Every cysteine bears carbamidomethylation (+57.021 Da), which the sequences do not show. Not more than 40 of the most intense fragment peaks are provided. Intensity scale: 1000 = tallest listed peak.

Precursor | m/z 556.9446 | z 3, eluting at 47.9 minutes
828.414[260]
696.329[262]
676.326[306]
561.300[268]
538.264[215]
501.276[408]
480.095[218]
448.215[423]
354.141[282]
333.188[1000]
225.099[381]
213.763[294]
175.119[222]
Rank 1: SHEIAGTPTVDIN[Deamidated]GTR
Est. probability: 99%
Other contenders: none found
Chemical formula: C69H113N21O27
Precursor mass error: +0.3 ppm
Intensity explained: 74%
Neutral mass: 1667.812 Da
Order not shown by the fragments: S1-H2, I4-A5, G6-T7, P8-V10, G14-T15
Peaks accounted for:
m/z 175.119: y1
m/z 333.188: y3
m/z 448.215: y4
m/z 561.300: y5
m/z 676.326: y6
m/z 225.099: b2
m/z 354.141: b3
m/z 538.264: b5
m/z 696.329: b7

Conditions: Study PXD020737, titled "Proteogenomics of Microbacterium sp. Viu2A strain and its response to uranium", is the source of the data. Sample: Microbacterium sp. The sample: strain: Viu2A. Protease used: trypsin. Acquired on Q Exactive HF.